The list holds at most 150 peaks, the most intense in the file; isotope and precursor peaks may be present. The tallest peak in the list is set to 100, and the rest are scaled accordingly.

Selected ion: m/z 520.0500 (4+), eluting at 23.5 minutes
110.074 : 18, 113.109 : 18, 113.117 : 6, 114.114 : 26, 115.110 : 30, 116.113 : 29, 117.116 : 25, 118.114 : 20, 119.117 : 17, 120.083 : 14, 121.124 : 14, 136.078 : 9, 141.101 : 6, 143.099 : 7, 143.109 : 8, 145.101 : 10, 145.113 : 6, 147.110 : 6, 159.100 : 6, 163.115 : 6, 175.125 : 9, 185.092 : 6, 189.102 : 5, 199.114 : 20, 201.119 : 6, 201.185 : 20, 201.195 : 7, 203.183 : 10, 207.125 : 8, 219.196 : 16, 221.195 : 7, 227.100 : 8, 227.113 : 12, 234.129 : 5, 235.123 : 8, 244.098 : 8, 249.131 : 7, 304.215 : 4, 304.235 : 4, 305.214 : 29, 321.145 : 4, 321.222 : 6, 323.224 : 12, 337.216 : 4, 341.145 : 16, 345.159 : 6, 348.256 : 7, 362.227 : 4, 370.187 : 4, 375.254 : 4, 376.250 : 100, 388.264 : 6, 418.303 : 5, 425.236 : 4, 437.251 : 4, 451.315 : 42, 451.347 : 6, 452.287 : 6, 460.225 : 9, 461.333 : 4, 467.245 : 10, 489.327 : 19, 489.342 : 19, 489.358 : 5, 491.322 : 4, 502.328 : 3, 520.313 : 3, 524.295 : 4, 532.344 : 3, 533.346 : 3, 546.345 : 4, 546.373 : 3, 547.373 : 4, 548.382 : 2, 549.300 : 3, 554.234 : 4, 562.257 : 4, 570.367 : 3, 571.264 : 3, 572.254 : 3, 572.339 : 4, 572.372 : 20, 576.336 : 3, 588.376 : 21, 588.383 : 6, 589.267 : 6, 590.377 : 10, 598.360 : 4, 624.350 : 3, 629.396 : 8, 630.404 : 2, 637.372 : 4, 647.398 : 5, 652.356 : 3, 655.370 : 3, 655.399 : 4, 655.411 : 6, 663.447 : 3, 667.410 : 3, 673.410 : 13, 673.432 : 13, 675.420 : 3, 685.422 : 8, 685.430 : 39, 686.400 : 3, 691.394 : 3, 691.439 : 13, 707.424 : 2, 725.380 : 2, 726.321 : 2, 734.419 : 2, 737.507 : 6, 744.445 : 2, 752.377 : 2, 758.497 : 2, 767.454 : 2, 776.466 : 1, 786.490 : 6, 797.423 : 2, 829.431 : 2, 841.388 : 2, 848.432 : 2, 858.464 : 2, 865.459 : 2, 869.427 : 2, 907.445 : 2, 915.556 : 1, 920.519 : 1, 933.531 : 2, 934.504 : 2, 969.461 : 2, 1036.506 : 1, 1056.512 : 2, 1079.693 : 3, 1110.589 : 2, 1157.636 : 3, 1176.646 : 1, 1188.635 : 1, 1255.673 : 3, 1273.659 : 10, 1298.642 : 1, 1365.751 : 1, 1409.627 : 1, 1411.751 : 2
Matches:
1. [iTRAQ8plex]-AITTIPENFTPHK[iTRAQ8plex] - 99%
Modified residues: an iTRAQ 8-plex tag on the N-terminus and an iTRAQ 8-plex tag on K13
Elemental formula: C81[13C]14H153N23[15N]2O26
Theoretical neutral mass: 2076.1829 Da
Species: Arachis hypogaea
Precursor neutral mass: 2076.171 Da
Order not fixed by the main ion series: none
Interpreted peaks: y1 (451.32), y2 (588.38), y3 (685.43), y4 (786.49), y5 (933.53), y6^2 (524.30), y7 (1176.65), y8 (1273.66), y8^3 (425.24), b1 (376.25), b2 (489.33), b3 (590.38), b4 (691.44), y2-H2O (570.37), y8-H2O (1255.67), b3-H2O (572.37), b4-H2O (673.41), a1 (348.26), a2 (461.33), internal PEN (341.15), immonium H (110.07), cleaved tag (305.21), tag reporter (113.11), tag reporter (113.12), tag reporter (114.11), tag reporter (115.11), tag reporter (116.11), tag reporter (117.12), tag reporter (118.11), tag reporter (119.12)

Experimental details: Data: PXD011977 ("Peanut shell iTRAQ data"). This sample is of Arachis hypogaea origin. Recorded for this sample: run type: fraction series; material: shell; extract: high-pH reversed-phase peptide fraction; itraq channels: mixed treatment conditions. For digestion, trypsin was used. These spectra were measured on TripleTOF 5600.